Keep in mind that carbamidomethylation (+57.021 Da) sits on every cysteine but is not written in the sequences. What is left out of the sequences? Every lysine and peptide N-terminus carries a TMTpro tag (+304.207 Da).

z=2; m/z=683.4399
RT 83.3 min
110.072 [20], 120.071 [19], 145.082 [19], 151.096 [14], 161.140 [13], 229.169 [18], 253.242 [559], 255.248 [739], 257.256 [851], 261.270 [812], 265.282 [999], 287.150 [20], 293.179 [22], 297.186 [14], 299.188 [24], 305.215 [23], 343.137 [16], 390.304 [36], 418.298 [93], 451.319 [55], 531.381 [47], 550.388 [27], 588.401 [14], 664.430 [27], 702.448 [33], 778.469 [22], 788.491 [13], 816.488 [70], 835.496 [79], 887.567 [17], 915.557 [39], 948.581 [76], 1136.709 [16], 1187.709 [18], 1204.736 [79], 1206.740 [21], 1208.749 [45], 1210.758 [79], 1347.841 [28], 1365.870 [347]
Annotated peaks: [(451.319, "y(1) +K"), (550.388, "y(2) +V"), (664.430, "y(3) +N"), (778.469, "y(4) +N"), (835.496, "y(5) +G"), (948.581, "y(6) +I"), (418.298, "b(1) +I"), (531.381, "b(2) +I"), (588.401, "b(3) +G"), (702.448, "b(4) +N"), (816.488, "b(5) +N"), (915.557, "b(6) +V"), (390.304, "a(1)"), (788.491, "a(5)"), (887.567, "a(6)"), (1365.870, "p"), (305.215, "intact tag")]
Interpretation: IIGNNVK
Conf.: 90%
Precursor mass error: +1.1 ppm; Intensity explained: 19%; Bonds covered: 6 of 6; From protein: Glycerol-3-phosphate dehydrogenase [NAD(+)] (Gpd1l, A0A8C2QIW2); Protein positions: 23-29; Protein's organism: Cricetulus griseus; Observed mass: 1364.865 Da; Stretches of unproven order: none

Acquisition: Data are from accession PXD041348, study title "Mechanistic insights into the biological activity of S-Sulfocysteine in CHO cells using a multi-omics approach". This sample is of Cricetulus griseus origin. Recorded for this sample: run type: fraction series; strain: CHO-K1 GS; material: cells; extract: tryptic peptides, high pH reversed-phase fraction; fraction: fraction 4. Protease for the digest: trypsin. The instrument used was timsTOF Pro.